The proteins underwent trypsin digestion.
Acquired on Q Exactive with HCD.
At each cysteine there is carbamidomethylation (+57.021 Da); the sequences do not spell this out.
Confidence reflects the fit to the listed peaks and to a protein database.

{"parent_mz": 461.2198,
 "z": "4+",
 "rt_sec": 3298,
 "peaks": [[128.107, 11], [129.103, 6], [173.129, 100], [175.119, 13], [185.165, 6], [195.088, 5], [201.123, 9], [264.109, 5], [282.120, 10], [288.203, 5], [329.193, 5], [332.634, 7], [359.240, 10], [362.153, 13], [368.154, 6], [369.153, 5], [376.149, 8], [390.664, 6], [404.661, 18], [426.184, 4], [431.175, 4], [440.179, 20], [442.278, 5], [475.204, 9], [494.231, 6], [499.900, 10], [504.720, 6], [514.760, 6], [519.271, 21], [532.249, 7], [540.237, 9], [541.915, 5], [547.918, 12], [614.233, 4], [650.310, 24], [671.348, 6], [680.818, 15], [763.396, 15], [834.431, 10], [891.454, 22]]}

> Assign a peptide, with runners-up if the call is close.
SISGHSMGGHGALMCALR, very high, 99%

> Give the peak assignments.
a2+ = 173.129 | y1+ = 175.119 | int GH = 195.088 | b2+ = 201.123 | int SGH-H2O = 264.109 | int SGH = 282.120 | y2+ = 288.203 | y3+ = 359.240 | int SGHS = 369.153 | y14+++ = 499.900 | b11++ = 504.720 | y9++ = 514.760 | y4+ = 519.271 | b12++ = 540.237 | y16+++ = 547.918 | y5+ = 650.310 | y13++ = 680.818 | y6+ = 763.396 | y7+ = 834.431 | y8+ = 891.454

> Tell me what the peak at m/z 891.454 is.
Peak at m/z 891.454, assigned y8+: the last 8 residues (GALMCALR), charge 1+.

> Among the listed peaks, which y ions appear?
y1, y2, y3, y4, y5, y6, y7, y8, y9, y13, y14 and y16.